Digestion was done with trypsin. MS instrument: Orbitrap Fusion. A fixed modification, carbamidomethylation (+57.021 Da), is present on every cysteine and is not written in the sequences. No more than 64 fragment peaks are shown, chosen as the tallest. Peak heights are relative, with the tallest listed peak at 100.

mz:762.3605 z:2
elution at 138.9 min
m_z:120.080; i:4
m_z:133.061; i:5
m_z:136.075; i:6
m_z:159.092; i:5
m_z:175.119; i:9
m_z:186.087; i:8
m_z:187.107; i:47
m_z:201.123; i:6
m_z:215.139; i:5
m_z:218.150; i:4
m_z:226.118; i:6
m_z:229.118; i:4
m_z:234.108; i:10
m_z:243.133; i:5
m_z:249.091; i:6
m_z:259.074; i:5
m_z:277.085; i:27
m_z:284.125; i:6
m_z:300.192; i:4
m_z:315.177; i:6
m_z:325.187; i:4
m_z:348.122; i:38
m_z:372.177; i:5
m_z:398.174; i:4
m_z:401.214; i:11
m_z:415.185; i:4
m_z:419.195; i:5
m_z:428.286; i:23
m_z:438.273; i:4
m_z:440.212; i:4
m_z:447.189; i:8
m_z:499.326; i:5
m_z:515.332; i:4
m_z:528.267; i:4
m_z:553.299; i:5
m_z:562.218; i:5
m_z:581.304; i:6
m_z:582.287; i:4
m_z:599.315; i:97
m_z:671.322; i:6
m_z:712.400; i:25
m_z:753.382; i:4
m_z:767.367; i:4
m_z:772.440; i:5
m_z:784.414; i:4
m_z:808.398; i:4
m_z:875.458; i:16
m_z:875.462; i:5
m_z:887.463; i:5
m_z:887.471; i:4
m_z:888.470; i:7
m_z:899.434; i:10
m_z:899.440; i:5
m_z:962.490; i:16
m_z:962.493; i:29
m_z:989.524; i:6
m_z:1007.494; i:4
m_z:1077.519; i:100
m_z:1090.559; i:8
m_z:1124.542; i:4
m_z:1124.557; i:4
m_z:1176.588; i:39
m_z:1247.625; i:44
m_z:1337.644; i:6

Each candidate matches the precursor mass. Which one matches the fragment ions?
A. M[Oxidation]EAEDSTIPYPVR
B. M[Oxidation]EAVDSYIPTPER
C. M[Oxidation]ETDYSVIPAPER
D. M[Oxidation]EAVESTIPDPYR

B - M[Oxidation]EAVDSYIPTPER.

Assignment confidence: firm
Identified fragments: imm(Y) (136.075), y1 (175.119), a2 (249.091), b2-H2O (259.074), b2 (277.085), b3-CH4SO (284.125), b3 (348.122), y3 (401.214), a4 (419.195), b4 (447.189), b5 (562.218), y5-H2O (581.304), y5-NH3 (582.287), y5 (599.315), y6 (712.400), y7 (875.462), y8 (962.493), y9 (1077.519), y10 (1176.588), y11 (1247.625)